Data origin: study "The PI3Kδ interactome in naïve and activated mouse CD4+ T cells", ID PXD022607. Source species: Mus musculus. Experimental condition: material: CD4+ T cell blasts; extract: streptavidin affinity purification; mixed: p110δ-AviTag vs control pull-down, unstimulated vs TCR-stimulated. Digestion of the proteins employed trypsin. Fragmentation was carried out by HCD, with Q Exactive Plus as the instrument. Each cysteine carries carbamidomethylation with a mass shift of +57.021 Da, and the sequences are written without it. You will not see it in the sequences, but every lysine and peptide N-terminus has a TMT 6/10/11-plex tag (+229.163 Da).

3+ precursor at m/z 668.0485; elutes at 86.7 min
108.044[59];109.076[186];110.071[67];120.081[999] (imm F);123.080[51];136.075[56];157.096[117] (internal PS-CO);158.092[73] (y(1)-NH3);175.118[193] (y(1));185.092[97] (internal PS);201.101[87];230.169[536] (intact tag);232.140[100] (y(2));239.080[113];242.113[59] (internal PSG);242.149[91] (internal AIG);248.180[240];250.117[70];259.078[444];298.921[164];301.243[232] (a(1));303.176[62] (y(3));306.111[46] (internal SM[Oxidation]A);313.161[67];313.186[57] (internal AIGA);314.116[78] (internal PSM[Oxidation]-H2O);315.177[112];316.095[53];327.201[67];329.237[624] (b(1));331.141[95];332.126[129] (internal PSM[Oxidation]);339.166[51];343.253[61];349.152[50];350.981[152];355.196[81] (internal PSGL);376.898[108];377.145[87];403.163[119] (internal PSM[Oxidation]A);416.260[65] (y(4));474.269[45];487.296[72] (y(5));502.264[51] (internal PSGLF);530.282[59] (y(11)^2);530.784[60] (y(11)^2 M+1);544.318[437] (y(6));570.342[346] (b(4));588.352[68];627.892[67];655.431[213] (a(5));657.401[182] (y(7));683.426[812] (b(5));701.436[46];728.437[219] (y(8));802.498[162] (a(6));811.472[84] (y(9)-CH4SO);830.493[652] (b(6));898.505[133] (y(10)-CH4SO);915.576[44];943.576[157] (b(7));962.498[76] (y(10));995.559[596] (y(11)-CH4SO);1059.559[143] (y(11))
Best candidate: VPSGLFIPSM[Oxidation]AIGAIAGR
Conf.: 0.99
Alternatives: none
Formula: C88[13C]4H153N22[15N]O24S; Explained intensity: 75%; Bond coverage: 14 of 17; Organism: Mus musculus; Observed mass: 2001.124 Da